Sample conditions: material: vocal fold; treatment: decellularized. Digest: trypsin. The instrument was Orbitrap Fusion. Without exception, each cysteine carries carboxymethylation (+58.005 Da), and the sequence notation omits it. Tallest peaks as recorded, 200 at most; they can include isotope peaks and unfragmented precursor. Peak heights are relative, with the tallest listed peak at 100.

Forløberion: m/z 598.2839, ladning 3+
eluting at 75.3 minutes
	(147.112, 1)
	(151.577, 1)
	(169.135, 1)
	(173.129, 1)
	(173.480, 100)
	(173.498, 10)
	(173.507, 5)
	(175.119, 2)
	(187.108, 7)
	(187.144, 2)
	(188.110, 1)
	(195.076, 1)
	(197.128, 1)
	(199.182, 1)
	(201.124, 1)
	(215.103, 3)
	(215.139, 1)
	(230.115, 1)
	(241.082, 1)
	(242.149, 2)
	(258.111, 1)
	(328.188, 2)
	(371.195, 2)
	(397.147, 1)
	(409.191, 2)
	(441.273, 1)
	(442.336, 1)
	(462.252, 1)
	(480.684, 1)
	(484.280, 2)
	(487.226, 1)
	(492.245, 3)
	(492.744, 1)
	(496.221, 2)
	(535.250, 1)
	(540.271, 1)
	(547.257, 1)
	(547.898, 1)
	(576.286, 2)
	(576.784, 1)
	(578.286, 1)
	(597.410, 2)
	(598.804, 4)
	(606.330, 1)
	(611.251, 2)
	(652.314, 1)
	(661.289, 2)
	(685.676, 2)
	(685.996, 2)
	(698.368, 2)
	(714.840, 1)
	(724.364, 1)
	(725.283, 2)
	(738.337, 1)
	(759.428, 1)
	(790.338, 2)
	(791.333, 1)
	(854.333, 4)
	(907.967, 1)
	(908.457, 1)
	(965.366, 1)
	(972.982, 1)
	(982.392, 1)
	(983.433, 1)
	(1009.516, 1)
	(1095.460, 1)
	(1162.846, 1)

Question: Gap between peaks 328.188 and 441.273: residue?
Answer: The two peaks differ by 113.085; this matches leucine or isoleucine (L/I), residue mass 113.084.

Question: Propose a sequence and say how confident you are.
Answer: {"DVILQELQENDSSM(ox)R": "secure, 99%"}

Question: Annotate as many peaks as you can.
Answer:
- 175.119: y1
- 409.191: y3
- 496.221: y4
- 611.251: y5
- 725.283: y6
- 854.333: y7
- 982.392: y8
- 1095.460: y9
- 215.103: b2
- 328.188: b3
- 441.273: b4
- 698.368: b6
- 661.289: y6-CH4SO
- 790.338: y7-CH4SO
- 965.366: y8-NH3
- 187.108: a2
- 188.110: a2 isotope

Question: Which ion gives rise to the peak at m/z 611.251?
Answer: m/z 611.251 is identified as y5, representing the last 5 residues (DSSMR), charge 1+.

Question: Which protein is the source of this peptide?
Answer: Cytochrome b-c1 complex subunit 1, mitochondrial (UQCRC1, A0A4X1T0P2), residues 174 to 188.